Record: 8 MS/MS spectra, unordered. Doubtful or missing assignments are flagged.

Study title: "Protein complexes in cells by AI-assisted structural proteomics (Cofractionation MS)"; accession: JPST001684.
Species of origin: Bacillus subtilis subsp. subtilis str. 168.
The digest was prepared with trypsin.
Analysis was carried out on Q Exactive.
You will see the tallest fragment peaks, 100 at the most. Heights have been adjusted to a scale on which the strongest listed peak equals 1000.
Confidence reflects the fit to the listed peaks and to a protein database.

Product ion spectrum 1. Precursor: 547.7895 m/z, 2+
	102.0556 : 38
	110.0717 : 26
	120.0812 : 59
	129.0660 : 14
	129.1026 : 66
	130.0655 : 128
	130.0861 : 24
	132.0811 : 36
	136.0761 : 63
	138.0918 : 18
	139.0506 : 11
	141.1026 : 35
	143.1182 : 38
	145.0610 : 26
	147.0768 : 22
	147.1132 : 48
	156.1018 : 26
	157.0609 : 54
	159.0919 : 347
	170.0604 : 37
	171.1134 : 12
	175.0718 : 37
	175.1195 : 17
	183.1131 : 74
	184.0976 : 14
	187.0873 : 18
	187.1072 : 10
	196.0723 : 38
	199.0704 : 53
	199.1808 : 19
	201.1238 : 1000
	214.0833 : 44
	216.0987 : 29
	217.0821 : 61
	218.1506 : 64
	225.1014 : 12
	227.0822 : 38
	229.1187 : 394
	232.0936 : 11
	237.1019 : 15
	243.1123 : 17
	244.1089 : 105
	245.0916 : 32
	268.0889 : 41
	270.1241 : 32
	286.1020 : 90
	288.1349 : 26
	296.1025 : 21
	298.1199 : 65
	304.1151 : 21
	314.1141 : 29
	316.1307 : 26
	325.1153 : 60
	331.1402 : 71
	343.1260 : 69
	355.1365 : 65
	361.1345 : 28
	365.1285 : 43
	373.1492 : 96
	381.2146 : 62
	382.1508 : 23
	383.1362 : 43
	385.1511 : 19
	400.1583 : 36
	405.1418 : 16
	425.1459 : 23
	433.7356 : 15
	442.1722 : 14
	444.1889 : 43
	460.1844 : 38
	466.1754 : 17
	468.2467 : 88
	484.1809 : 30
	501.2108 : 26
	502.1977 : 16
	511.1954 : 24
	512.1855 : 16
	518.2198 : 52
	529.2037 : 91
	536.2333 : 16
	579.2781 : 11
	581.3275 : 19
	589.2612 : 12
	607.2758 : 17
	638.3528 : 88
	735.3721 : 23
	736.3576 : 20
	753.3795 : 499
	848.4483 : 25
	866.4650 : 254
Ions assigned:
m/z 147.1132: y1+ +K
m/z 581.3275: y4+ +KE[Methyl]Y
m/z 638.3528: y5+ +G
m/z 753.3795: y6+ +D
m/z 866.4650: y7+ +I
m/z 433.7356: y7++
m/z 229.1187: b2+ +EV
m/z 129.1026: y1-H2O+
m/z 130.0861: y1-NH3+
m/z 735.3721: y6-H2O+
m/z 736.3576: y6-NH3+
m/z 848.4483: y7-H2O+
m/z 102.0556: a1+
m/z 201.1238: a2+
m/z 136.0761: imm(Y)
First choice: EVIDGKE[Methyl]YK
Posterior probability: 80%
Other contenders: EVIDGK[Methyl]EYK (5%)
The doubt is over which residue is modified.
Taxon: Bacillus subtilis

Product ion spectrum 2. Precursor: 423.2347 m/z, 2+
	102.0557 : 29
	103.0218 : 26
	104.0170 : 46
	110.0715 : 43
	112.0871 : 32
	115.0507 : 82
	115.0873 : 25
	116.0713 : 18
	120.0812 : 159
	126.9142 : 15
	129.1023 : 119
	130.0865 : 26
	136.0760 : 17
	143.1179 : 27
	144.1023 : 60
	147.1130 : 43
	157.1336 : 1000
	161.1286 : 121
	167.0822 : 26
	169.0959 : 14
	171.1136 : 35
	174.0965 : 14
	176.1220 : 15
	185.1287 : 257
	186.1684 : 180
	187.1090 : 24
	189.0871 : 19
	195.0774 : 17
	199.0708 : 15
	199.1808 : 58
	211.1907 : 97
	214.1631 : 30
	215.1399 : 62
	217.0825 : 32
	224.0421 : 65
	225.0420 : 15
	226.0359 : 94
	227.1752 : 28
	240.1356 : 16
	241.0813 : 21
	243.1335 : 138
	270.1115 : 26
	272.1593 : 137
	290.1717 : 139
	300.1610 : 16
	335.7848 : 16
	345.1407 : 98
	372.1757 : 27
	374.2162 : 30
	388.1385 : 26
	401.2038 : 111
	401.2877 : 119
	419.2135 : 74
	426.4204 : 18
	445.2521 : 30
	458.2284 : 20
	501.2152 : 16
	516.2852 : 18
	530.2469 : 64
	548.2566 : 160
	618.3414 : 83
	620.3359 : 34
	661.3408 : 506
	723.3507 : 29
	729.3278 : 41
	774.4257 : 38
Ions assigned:
m/z 147.1130: y1+ +K
m/z 290.1717: y2+ +E[Methyl]
m/z 419.2135: y3+ +E
m/z 548.2566: y4+ +E
m/z 661.3408: y5+ +L
m/z 774.4257: y6+ +L
m/z 185.1287: b2+ +AL
m/z 129.1023: y1-H2O+
m/z 130.0865: y1-NH3+
m/z 272.1593: y2-H2O+
m/z 401.2038: y3-H2O+
m/z 530.2469: y4-H2O+
m/z 157.1336: a2+
m/z 199.1808: LL-CO internal
m/z 215.1399: LE-CO internal
m/z 227.1752: LL internal
m/z 243.1335: LE internal
m/z 372.1757: LEE internal
m/z 102.0557: imm(E)
First choice: ALLEEE[Methyl]K
Posterior probability: 90%
Mods: methylation on E6
Monoisotopic mass: 844.4542 Da
Precursor mass error: +0.8 ppm
Taxon: Bacillus subtilis
Order not shown by the fragments: none

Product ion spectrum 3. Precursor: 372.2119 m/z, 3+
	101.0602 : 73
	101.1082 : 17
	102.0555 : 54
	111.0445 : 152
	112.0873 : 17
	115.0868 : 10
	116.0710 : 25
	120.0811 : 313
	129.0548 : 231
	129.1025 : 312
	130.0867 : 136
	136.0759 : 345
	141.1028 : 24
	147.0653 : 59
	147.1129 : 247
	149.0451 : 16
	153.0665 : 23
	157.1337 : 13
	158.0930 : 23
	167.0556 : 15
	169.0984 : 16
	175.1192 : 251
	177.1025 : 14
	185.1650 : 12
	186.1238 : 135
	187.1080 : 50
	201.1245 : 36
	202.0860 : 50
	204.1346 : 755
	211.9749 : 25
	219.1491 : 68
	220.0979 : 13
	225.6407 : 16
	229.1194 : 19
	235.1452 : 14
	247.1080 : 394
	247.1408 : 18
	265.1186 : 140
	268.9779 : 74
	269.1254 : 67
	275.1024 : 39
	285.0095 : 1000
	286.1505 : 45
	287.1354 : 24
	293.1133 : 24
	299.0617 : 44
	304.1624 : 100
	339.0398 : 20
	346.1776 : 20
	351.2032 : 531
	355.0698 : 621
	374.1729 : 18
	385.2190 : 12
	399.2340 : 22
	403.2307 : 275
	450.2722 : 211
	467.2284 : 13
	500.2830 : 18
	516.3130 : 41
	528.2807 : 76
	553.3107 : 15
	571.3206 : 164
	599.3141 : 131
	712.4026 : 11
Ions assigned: nothing assigned
First choice: unidentified

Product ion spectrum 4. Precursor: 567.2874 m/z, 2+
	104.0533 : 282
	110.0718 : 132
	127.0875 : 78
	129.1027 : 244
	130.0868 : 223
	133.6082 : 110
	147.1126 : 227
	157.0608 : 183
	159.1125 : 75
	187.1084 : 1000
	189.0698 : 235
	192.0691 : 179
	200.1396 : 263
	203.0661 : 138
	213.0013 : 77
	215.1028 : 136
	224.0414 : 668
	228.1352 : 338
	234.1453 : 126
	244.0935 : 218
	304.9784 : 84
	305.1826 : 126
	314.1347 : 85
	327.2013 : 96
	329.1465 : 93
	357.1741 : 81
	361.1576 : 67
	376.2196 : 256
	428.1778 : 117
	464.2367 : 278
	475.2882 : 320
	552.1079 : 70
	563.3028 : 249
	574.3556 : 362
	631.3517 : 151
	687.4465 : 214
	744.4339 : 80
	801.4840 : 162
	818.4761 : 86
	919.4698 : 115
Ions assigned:
m/z 147.1126: y1+ +K
m/z 234.1453: y2+ +S
m/z 464.2367: y4+ +SE[Methyl]
m/z 563.3028: y5+ +V
m/z 919.4698: y8+ +NEL
m/z 215.1028: b2+ +DV
m/z 329.1465: b3+ +N
m/z 129.1027: y1-H2O+
m/z 130.0868: y1-NH3+
m/z 187.1084: a2+
m/z 357.1741: NEL internal
First choice: DVNELVSE[Methyl]SK
Posterior probability: 90%
Mods: methylation on E8
Monoisotopic mass: 1132.5612 Da
Precursor mass error: -0.8 ppm
Taxon: Bacillus subtilis
Order not shown by the fragments: D1-V2, E4-L5, S7-E8

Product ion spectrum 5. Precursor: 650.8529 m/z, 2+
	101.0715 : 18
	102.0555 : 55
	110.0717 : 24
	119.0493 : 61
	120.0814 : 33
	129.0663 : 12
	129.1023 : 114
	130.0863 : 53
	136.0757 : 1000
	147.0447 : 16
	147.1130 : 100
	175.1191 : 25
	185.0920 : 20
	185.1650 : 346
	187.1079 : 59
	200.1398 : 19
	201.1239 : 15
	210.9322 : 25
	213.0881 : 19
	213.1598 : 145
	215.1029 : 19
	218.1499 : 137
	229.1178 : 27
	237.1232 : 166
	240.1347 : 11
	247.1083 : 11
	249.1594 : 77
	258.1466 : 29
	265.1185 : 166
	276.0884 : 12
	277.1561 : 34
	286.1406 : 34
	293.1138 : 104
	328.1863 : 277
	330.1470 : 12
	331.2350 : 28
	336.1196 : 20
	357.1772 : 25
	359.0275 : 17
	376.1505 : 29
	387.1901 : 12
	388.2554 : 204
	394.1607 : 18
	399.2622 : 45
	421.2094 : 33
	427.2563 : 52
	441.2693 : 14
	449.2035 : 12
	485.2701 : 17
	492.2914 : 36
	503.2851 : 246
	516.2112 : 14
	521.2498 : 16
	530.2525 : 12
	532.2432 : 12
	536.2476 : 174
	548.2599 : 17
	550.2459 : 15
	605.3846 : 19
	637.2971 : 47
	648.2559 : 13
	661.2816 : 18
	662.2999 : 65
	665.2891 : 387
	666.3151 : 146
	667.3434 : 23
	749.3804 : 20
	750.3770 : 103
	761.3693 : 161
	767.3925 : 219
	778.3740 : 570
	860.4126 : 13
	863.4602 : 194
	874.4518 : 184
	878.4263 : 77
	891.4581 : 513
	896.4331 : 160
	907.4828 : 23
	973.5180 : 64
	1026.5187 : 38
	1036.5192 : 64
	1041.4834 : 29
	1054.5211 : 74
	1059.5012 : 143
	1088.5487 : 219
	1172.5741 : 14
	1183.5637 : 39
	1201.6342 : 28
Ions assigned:
m/z 147.1130: y1+ +K
m/z 548.2599: y4+ +E[Methyl]EE
m/z 662.2999: y5+ +N
m/z 761.3693: y6+ +V
m/z 874.4518: y7+ +I
m/z 973.5180: y8+ +V
m/z 1088.5487: y9+ +D
m/z 1201.6342: y10+ +L
m/z 213.1598: b2+ +VL
m/z 328.1863: b3+ +D
m/z 427.2563: b4+ +V
m/z 129.1023: y1-H2O+
m/z 130.0863: y1-NH3+
m/z 258.1466: y2-H2O+
m/z 387.1901: y3-H2O+
m/z 185.1650: a2+
m/z 399.2622: a4+
m/z 357.1772: VNE[Methyl] internal
m/z 441.2693: LDVI internal
m/z 102.0555: imm(E)
First choice: VLDVIVNE[Methyl]EEK
Posterior probability: 75%
Other contenders: VLDVIVNEE[Methyl]EK (10%)
The doubt is over which residue is modified.
Taxon: Bacillus subtilis

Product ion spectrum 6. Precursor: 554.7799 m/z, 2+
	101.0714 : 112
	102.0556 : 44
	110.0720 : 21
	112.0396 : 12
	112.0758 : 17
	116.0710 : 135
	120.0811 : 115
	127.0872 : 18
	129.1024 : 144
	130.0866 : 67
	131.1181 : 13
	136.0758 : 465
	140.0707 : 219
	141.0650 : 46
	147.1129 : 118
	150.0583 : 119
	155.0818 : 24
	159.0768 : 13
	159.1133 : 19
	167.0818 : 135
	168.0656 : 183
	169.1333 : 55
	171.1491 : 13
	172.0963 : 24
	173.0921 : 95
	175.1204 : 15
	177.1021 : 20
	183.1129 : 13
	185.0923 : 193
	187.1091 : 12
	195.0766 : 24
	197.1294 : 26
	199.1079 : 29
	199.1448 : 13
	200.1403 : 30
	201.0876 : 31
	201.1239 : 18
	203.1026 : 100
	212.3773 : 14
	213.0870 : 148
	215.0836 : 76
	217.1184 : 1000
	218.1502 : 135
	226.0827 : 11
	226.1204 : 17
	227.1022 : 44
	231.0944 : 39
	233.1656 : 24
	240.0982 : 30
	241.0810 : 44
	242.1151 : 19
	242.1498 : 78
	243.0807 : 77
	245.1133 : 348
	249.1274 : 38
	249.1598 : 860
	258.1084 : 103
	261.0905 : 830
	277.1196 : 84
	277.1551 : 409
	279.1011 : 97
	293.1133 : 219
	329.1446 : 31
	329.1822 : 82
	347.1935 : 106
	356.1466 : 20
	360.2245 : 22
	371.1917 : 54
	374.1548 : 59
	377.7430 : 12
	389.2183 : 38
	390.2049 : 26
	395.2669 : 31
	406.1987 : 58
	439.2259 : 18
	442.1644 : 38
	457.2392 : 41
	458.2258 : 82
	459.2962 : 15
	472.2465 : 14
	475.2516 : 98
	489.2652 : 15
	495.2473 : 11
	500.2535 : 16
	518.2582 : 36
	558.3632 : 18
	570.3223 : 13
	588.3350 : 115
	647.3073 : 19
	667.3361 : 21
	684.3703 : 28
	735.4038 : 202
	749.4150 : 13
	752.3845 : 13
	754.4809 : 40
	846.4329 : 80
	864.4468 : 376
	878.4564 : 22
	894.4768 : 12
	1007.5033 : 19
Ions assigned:
m/z 147.1129: y1+ +K
m/z 218.1502: y2+ +A
m/z 347.1935: y3+ +E
m/z 475.2516: y4+ +Q
m/z 588.3350: y5+ +L
m/z 735.4038: y6+ +F
m/z 864.4468: y7+ +E
m/z 1007.5033: y8+ +E[Methyl]
m/z 245.1133: b2+ +TE[Methyl]
m/z 374.1548: b3+ +E
m/z 129.1024: y1-H2O+
m/z 130.0866: y1-NH3+
m/z 200.1403: y2-H2O+
m/z 201.1239: y2-NH3+
m/z 329.1822: y3-H2O+
m/z 457.2392: y4-H2O+
m/z 458.2258: y4-NH3+
m/z 570.3223: y5-H2O+
m/z 846.4329: y7-H2O+
m/z 495.2473: y8-H2O++
m/z 227.1022: b2-H2O+
m/z 356.1466: b3-H2O+
m/z 217.1184: a2+
m/z 329.1446: QEA internal
m/z 371.1917: LQE internal
m/z 389.2183: FLQ internal
m/z 390.2049: EFL internal
m/z 518.2582: EFLQ internal
m/z 101.0714: imm(Q)
m/z 102.0556: imm(E)
m/z 120.0811: imm(F)
First choice: TE[Methyl]EFLQEAK
Posterior probability: 90%
Mods: methylation on E2
Monoisotopic mass: 1107.5448 Da
Precursor mass error: +0.4 ppm
Taxon: Bacillus subtilis
Order not shown by the fragments: none

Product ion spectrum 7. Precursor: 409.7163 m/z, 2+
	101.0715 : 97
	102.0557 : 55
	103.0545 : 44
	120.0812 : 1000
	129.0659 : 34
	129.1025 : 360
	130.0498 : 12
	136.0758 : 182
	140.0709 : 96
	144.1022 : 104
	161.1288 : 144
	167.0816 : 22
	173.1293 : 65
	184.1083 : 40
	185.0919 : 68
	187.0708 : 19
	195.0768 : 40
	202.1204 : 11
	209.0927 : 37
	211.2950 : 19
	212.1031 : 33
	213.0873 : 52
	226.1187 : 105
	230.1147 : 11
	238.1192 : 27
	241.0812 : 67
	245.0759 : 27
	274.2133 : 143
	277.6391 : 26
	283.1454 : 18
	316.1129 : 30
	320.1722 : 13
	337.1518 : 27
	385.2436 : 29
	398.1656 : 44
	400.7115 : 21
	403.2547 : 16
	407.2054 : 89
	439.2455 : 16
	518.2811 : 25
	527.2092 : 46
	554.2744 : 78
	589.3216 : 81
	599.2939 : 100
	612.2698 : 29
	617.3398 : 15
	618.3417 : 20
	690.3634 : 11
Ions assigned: nothing assigned
First choice: not identified

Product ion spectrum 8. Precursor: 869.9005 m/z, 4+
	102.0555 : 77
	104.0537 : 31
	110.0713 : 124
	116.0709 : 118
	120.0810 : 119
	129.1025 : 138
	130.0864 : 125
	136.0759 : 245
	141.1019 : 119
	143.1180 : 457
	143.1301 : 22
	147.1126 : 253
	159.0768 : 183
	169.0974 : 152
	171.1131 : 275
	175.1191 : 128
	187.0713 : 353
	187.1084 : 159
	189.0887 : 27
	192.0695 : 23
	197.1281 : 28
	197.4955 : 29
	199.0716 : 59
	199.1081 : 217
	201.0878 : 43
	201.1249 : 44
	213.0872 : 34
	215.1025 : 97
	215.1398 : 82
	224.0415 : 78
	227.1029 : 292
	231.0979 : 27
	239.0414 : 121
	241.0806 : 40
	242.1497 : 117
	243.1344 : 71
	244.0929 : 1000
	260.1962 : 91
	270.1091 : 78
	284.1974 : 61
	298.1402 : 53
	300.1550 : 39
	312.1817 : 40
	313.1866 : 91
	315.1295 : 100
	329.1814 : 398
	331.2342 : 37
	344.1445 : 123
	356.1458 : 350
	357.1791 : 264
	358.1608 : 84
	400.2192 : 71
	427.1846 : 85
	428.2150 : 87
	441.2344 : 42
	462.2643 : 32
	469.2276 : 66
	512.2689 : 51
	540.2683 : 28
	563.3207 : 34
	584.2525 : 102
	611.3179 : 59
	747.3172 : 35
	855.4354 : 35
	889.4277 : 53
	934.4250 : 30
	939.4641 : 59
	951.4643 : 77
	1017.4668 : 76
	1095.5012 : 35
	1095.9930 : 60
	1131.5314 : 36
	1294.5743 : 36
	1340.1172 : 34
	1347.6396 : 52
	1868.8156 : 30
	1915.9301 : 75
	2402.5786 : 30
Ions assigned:
m/z 147.1126: y1+ +K
m/z 260.1962: y2+ +I
m/z 331.2342: y3+ +A
m/z 563.3207: y5+ +TM
m/z 855.4354: y7+ +YE
m/z 934.4250: y16++
m/z 1095.5012: y19++ +NAH
m/z 1347.6396: y23++
m/z 187.0713: b2+ +DA
m/z 244.0929: b3+ +G
m/z 357.1791: b4+ +I
m/z 428.2150: b5+ +A
m/z 129.1025: y1-H2O+
m/z 130.0864: y1-NH3+
m/z 159.0768: a2+
m/z 329.1814: a4+
m/z 400.2192: a5+
m/z 242.1497: AGI internal
m/z 298.1402: APE internal
m/z 313.1866: AGIA internal
m/z 356.1458: PEE internal
m/z 358.1608: EID internal
m/z 427.1846: APEE internal
m/z 469.2276: PEEI internal
m/z 584.2525: PEEID internal
m/z 747.3172: PEEIDY internal
m/z 102.0555: imm(E)
m/z 104.0537: imm(M)
m/z 110.0713: imm(H)
m/z 136.0759: imm(Y)
First choice: DAGIAPEEIDYINAHGTSTYYN[Ammonia-loss]DKYETMAIK
Posterior probability: 30%